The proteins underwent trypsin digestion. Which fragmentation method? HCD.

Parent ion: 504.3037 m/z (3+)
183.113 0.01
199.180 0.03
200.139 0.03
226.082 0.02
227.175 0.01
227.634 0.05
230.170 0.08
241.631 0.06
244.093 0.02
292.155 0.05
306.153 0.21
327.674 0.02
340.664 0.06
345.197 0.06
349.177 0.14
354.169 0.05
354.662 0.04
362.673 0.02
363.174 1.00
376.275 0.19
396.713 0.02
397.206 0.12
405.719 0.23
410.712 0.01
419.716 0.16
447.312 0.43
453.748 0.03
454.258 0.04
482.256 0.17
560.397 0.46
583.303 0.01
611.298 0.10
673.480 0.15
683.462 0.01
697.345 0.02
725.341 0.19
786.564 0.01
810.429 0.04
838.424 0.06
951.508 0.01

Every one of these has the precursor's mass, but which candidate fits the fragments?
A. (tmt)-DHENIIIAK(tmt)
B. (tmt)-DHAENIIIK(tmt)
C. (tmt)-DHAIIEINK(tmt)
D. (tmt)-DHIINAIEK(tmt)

Answer: A, (tmt)-DHENIIIAK(tmt). Matched b and y ions by option: 15 for A, 4 for B, 4 for C and 4 for D.

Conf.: 99%
Explained peaks:
376.275,y1 +K(tmt)
447.312,y2 +A
560.397,y3 +I
673.480,y4 +I
786.564,y5 +I
345.197,b1 +(tmt)-D
482.256,b2 +H
241.631,b2++
611.298,b3 +E
306.153,b3++
725.341,b4 +N
363.174,b4++
838.424,b5 +I
419.716,b5++
951.508,b6 +I
354.169,b4-H2O++
354.662,b4-NH3++
410.712,b5-H2O++
454.258,a2
583.303,a3
697.345,a4
810.429,a5
199.180,internal II-CO
226.082,internal EN-H2O
227.175,internal II
244.093,internal EN
230.170,intact tag